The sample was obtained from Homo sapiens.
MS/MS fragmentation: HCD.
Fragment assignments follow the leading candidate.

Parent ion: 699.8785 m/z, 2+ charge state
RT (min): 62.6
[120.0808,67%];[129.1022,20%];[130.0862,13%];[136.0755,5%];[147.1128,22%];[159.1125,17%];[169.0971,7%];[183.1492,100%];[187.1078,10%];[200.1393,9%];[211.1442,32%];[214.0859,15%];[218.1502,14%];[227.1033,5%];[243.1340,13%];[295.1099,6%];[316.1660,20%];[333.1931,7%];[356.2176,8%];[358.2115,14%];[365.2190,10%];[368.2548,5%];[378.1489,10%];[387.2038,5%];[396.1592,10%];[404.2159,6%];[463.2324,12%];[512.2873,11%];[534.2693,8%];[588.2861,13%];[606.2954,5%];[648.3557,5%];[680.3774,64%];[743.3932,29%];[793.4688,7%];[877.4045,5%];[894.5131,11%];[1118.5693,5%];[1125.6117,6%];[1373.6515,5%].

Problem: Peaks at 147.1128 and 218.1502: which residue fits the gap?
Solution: gap=71.0374; residue=alanine (A); residue mass=71.0371

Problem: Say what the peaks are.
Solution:
y1 147.1128
y2 218.1502
y3 365.2190
y4 512.2873
y6 680.3774
y7 793.4688
y8 894.5131
b2 211.1442
b3 358.2115
b5 606.2954
y1-H2O 129.1022
y1-NH3 130.0862
y2-H2O 200.1393
b5-H2O 588.2861
a2 183.1492
int. PA 169.0971
int. FM(ox) 295.1099
int. PAF 316.1660
int. FM(ox)T-H2O 378.1489
int. FM(ox)T 396.1592
int. PAFF 463.2324
int. PAFFA 534.2693
Imm-F 120.0808

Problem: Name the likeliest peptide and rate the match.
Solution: PIFM(ox)TIPAFFAK (confidence 99%)

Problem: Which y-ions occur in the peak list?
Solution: y1, y2, y3, y4, y6, y7 and y8.